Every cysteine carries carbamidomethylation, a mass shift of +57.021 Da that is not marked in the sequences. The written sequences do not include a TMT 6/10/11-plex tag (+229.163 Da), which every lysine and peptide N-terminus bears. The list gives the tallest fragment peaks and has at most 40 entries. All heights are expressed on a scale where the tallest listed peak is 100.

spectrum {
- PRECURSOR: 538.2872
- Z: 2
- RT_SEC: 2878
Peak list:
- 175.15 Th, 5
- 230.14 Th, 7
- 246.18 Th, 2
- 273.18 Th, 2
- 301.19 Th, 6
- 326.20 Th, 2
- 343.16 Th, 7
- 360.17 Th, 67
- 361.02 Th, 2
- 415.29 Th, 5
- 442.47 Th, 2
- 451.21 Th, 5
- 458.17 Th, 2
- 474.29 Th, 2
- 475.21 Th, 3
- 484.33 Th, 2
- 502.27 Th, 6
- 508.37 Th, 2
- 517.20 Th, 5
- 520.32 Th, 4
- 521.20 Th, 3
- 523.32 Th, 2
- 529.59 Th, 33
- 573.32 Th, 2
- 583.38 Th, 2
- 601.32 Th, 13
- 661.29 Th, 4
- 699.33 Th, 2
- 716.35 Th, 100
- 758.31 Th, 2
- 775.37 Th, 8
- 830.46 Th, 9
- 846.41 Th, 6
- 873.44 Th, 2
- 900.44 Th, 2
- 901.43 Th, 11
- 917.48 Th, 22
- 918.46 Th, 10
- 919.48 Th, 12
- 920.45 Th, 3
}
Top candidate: ANSVDNAR (0.99)
Monoisotopic mass: 1074.5621 Da
Share of listed intensity explained: 76%
Source protein: Keratin, type I cytoskeletal 18 (Krt18, Q5BJY9)
Position in protein: 135-142
Measured neutral mass: 1074.560 Da
Stretches of unproven order: none
Interpreted peaks: 175.15 (y1), 246.18 (y2), 273.18 (a1), 301.19 (b1), 343.16 (y3-NH3), 360.17 (y3), 361.02 (y3 13C), 415.29 (b2), 474.29 (a3), 475.21 (y4), 502.27 (b3), 529.59 (precursor-H2O^2+), 583.38 (b4-H2O), 601.32 (b4), 661.29 (y6), 699.33 (b5-NH3), 716.35 (b5), 758.31 (y7-NH3), 775.37 (y7), 830.46 (b6), 873.44 (a7), 901.43 (b7)

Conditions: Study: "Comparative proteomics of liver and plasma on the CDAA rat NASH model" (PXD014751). Sample origin: Rattus norvegicus. Recorded for this sample: strain: Han Wistar (RjHan:WI); time: 12 weeks on diet; diet: CDAA and CSAA animals mixed in one TMT plex. Proteins were cut into peptides with trypsin. Instrument: Orbitrap Fusion Lumos; fragmentation: CID. Fragment m/z values are accurate only to about 0.5.